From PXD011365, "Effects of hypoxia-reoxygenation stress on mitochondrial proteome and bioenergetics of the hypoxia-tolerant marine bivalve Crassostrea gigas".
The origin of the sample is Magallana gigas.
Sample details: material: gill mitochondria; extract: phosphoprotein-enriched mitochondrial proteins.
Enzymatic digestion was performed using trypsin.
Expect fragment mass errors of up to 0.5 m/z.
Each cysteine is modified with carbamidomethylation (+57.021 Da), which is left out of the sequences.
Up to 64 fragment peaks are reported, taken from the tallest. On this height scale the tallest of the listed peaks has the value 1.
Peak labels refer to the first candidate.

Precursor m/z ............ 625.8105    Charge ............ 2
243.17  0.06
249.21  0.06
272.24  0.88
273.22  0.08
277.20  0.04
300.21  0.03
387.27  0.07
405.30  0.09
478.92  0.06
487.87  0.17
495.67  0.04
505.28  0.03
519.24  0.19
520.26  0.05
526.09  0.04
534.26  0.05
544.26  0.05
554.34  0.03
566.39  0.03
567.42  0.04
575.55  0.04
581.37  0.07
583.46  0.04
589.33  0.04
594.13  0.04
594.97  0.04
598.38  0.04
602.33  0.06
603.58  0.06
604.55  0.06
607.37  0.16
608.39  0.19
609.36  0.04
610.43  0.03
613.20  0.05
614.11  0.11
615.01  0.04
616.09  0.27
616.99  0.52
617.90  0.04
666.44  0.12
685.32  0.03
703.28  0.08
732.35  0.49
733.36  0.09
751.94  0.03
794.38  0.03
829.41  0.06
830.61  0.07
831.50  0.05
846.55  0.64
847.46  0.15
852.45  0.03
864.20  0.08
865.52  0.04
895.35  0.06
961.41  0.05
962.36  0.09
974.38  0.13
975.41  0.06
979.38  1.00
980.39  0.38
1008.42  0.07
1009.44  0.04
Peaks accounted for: b8 979.38 | y2 272.24 | y7 846.55 | p-H2O++ 616.99 | y6 732.35 | b8 isotope 980.39 | b4 519.24 | y8++ 487.87 | y8 974.38 | b3 405.30 | y6 isotope 733.36 | b8-NH3 962.36 | b7 864.20 | a2 249.21 | y8 isotope 975.41 | y7-NH3 829.41 | b8-H2O 961.41 | b4 isotope 520.26 | y4 534.26 | b5-H2O 598.38 | b2 277.20
Possible sequences:
* YLQNPTFDPR | almost certain
Mods: none | Calculated monoisotopic mass: 1249.6091 Da | Share of listed intensity explained: 65% | Bonds covered: 6 of 9 | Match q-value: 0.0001 | Measured neutral mass: 1249.606 Da | Order not fixed by the main ion series: Y1-L2, P5-T6, P9-R10